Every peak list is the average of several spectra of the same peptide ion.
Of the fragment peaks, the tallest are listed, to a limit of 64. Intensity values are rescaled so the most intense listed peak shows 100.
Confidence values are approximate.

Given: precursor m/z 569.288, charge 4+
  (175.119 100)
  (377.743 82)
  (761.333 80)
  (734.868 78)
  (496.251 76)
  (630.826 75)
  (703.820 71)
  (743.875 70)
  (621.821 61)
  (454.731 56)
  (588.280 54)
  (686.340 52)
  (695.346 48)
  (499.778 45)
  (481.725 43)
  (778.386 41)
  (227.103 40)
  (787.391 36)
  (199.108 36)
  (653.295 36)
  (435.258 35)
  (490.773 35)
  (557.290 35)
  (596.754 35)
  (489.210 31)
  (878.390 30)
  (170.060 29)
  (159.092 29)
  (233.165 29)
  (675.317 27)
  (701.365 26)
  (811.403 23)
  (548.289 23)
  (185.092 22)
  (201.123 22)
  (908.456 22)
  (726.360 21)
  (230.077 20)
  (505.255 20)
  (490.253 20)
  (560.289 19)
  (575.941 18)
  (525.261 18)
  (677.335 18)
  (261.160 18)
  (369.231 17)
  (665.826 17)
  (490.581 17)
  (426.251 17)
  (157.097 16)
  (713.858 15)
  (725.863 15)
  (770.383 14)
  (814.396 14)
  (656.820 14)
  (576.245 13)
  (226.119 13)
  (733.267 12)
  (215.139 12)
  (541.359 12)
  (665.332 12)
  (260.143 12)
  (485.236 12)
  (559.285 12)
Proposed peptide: MKNDVISPEFDEN(deam)GRPLRR
Match probability: 0.99
Alternatives: none in contention
Monoisotopic mass: 2273.1223 Da
Share of listed intensity explained: 61%
Organism: Escherichia coli
Residues the ladder does not order: M1-K2, N3-D4, G14-R15, P16-R18
Ions assigned: 157.097 [internal-SP-CO], 175.119 [y1+], 185.092 [internal-SP], 199.108 [internal-PE-CO], 201.123 [internal-IS], 227.103 [internal-PE], 230.077 [internal-ND], 260.143 [b2+], 369.231 [y6-NH3++], 377.743 [y6++], 435.258 [y7++], 489.210 [b4+], 490.773 [y8-H2O++], 496.251 [y12+++], 499.778 [y8++], 525.261 [y13+++], 541.359 [y4+], 548.289 [y9-H2O++], 557.290 [y9++], 560.289 [a5+], 588.280 [b5+], 621.821 [y10-H2O++], 630.826 [y10++], 686.340 [y11-H2O++], 695.346 [y11++], 701.365 [b6+], 733.267 [internal-PEFDEN(deam)], 734.868 [y12-H2O++], 743.875 [y12++], 770.383 [b7-H2O+], 778.386 [y13-H2O++], 787.391 [y13++]

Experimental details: The sample is from Escherichia coli. Fragmented by HCD.